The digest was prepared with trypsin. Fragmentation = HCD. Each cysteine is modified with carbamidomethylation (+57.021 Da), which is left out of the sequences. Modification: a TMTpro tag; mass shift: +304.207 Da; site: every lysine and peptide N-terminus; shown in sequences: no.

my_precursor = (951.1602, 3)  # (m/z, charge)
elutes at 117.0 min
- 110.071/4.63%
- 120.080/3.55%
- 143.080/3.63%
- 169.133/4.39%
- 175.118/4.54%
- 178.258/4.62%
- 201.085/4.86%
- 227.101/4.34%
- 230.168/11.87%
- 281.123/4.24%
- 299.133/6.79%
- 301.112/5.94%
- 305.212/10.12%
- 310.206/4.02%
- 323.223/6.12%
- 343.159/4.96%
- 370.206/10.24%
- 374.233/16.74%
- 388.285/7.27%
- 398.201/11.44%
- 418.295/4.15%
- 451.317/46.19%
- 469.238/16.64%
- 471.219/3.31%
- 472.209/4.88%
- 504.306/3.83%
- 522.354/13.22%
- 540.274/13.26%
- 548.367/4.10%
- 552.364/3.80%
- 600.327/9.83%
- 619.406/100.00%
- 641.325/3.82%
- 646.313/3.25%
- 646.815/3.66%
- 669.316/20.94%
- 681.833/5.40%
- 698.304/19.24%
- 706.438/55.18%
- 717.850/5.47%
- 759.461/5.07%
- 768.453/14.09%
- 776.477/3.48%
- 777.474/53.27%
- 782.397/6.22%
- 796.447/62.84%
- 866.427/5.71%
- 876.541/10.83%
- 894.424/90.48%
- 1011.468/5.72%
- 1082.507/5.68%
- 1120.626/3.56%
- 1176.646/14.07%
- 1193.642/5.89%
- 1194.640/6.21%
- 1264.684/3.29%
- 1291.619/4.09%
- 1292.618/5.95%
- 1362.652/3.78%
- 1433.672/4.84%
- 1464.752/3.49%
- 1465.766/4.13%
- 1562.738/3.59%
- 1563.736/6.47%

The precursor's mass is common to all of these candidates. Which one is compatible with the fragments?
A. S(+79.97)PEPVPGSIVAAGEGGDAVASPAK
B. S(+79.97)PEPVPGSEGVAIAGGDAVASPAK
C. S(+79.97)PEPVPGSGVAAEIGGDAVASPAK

C
Matches (b and y ions) = 11 for A, 11 for B and 14 for C.

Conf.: high, 99%
Annotation: 143.080 is internal AA, 201.085 is internal AE, 227.101 is internal PE, 299.133 is internal PGSG, 301.112 is internal GGDA, 305.212 is whole tag, 310.206 is y3++, 343.159 is internal IGGD, 398.201 is internal PGSGV, 451.317 is y1, 469.238 is internal PGSGVA, 472.209 is b1, 522.354 is y2, 600.327 is b3-H3PO4, 619.406 is y3, 698.304 is b3, 706.438 is y4, 759.461 is y5-H2O, 777.474 is y5, 796.447 is b5-H3PO4, 866.427 is a5, 876.541 is y6, 894.424 is b5, 1176.646 is y10, 1193.642 is b10-H3PO4, 1194.640 is b10-H3PO4 isotope, 1264.684 is b11-H3PO4, 1291.619 is b10, 1292.618 is b10 isotope, 1362.652 is b11, 1464.752 is b13-H3PO4, 1465.766 is b13-H3PO4 isotope, 1562.738 is b13, 1563.736 is b13 isotope